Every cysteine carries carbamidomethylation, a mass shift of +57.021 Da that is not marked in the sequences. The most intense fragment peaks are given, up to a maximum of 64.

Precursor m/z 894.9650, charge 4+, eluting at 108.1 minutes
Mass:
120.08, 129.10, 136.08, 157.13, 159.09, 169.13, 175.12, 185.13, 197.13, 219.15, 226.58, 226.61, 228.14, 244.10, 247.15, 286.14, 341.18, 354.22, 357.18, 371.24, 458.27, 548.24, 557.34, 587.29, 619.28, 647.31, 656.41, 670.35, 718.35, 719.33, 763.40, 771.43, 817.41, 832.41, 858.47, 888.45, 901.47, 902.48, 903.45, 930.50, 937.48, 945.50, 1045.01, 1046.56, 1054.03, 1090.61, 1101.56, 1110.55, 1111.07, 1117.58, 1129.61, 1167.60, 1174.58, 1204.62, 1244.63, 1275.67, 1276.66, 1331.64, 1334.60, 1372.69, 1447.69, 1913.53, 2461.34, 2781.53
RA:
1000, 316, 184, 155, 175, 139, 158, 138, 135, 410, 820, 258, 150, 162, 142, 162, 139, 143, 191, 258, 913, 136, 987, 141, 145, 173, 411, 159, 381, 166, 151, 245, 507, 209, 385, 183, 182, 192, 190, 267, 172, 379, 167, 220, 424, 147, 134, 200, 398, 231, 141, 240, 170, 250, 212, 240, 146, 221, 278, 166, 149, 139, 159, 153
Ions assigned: {"imm. F": 120.08, "y5+": 557.34, "y4+": 458.27, "b8+": 817.41, "y20++": 1054.03, "y6+": 656.41, "a2+": 219.15, "y8+": 858.47, "b7+": 718.35, "y9+": 945.50, "b9+": 930.50, "y3+": 371.24, "y12+": 1204.62, "y7+": 771.43, "y13+": 1275.67, "y11+": 1117.58, "y10+": 1046.56, "b13+": 1244.63, "y21++": 1110.55, "y17++": 901.47, "b6+": 647.31, "y20-H2O++": 1045.01, "internal DVA": 286.14, "internal AGD": 244.10, "y1+": 175.12, "internal LA-CO": 157.13, "y15++": 763.40, "y3-NH3+": 354.22, "b2+": 247.15, "internal PV-CO": 169.13, "internal LA": 185.13, "b5+": 548.24, "internal PV": 197.13, "y21-H2O++": 1101.56}
Leading candidate: VFGEDVAVLAGDALLSFAFEHLASATSSDVVSPVR
Assignment confidence: 99%
Calculated mass: 3575.8148 Da | Error: +4.5 ppm | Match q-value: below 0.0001 | Order not shown by the fragments: V1-F2, G3-D5, A10-A13, S16-A18, F19-E20, H21-L22, P33-V34

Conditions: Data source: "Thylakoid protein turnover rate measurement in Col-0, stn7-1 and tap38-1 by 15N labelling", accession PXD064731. The specimen is from Arabidopsis thaliana. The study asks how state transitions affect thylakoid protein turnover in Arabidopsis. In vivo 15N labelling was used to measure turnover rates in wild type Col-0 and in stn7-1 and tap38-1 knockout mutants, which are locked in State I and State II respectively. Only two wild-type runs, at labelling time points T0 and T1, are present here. The sample: strain: Col-0; genotype: wild type; treatment: 15N metabolic labelling. Digestion was done with trypsin. Fragment spectra were generated by HCD and measured on Orbitrap Exploris 240.